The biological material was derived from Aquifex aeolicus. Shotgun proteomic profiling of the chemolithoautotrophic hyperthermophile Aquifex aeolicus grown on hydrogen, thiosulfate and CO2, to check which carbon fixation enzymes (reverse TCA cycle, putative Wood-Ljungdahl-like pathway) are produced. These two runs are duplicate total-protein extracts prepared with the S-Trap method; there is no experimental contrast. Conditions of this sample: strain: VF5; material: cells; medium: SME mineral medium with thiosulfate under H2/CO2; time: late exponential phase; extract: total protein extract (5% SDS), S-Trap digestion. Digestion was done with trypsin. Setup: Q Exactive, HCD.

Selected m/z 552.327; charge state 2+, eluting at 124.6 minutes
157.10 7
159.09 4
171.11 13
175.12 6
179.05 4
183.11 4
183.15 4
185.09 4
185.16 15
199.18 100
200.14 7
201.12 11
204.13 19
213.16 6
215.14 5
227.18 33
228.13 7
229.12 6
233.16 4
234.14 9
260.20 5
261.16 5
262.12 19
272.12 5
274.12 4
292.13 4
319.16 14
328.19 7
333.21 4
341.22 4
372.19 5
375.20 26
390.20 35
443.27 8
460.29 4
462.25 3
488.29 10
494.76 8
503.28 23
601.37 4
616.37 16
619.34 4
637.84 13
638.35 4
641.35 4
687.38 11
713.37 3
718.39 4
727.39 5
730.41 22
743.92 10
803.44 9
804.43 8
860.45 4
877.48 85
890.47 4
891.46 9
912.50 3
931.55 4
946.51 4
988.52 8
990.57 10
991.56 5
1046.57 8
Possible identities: {"IIFNLIADGK": "very high"}
PTMs: none | Molecular formula: C52H86N12O14 | Monoisotopic mass: 1102.6386 Da | Share of listed intensity explained: 63% | Taxon: Aquifex aeolicus | Neutral mass: 1102.639 Da
Peak assignments:
- 199.18: a2
- 877.48: y8
- 390.20: y4
- 227.18: b2
- 375.20: internal IFN
- 503.28: y5
- 730.41: y7
- 204.13: y2
- 262.12: internal FN
- 616.37: y6
- 319.16: y3
- 488.29: b4
- 200.14: internal NL-CO
- 228.13: internal NL
- 372.19: y4-H2O
- 261.16: internal IF
- 860.45: y8-NH3
- 460.29: a4
- 233.16: internal IF-CO
- 341.22: internal NLI
- 601.37: b5
- 713.37: y7-NH3
Likely also present: AVLVDIDKEVIEVSK, 3+, precursor 552.99. Ions: b2 171.11, y2 234.14, y3 333.21, y4 462.25, y8 931.55, y9 1046.57